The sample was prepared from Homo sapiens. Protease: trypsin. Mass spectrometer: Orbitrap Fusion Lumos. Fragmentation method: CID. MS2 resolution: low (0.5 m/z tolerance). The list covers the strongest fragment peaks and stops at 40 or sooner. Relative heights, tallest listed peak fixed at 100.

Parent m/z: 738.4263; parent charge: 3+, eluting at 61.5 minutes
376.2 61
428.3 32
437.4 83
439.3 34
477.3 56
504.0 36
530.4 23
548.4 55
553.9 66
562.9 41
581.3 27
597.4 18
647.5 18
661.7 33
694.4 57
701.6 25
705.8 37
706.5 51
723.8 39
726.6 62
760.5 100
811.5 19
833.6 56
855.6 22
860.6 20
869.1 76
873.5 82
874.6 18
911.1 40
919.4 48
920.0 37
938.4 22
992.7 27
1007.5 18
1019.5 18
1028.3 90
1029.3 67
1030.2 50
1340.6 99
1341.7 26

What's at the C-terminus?
K, that is, lysine.

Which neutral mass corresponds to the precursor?
A neutral mass of 2212.257 Da follows from (m/z − 1.00728) × 3.

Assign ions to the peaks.
y1 +K[+229.1629] 376.2
y4++ +SGK[+229.1629] 439.3
y5++ +E 504.0
y8++ +SVE 661.7
y10++ +PT 760.5
y13++ +TSI 911.1
b3 +[+229.1629]-YTS 581.3
b4 +I 694.4
b13++ 919.4
y12++ or y4-NH3 860.6

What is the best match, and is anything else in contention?
1. [+229.1629]-YTSIPTSVEESGK[+229.1629]K[+229.1629]: 0.99

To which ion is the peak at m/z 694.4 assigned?
For m/z 694.4, the assignment is b4: the first 4 residues (YTSI), charge 1+.

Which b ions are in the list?
b3, b4 and b13.

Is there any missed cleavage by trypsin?
Uncut after K13; total 1.